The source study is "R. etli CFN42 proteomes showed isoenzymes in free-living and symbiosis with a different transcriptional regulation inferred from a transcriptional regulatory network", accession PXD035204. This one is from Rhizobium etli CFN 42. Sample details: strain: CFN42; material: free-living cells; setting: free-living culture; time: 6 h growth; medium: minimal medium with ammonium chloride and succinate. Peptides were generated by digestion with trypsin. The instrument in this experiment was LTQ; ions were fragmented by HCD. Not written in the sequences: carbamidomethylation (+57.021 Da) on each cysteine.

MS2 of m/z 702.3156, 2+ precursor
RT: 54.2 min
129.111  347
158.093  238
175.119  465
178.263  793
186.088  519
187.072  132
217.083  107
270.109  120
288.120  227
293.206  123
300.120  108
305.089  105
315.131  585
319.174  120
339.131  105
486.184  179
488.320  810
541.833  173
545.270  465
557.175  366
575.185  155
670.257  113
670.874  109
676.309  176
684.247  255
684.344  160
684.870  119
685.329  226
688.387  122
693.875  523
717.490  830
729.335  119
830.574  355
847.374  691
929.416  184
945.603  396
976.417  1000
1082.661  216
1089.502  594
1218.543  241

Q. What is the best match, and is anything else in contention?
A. NAQ(deam)IEGNMPEGSR
Match probability: 0.90
Runners-up: N(deam)AQIEGNMPEGSR, 0.05
Same sequence; the site is what is uncertain.

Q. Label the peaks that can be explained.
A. y1+ at 175.119 | y3+ at 319.174 | y5+ at 545.270 | y6+ at 676.309 | y8+ at 847.374 | y9+ at 976.417 | y10+ at 1089.502 | y11+ at 1218.543 | b2+ at 186.088 | b3+ at 315.131 | a2+ at 158.093 | int EG at 187.072

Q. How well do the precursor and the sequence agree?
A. Referenced to the computed m/z of 702.3146, the error is +1.4 ppm.

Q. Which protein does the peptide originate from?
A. Orotate phosphoribosyltransferase (pyrE, Q2KCZ1), residues 116 to 128.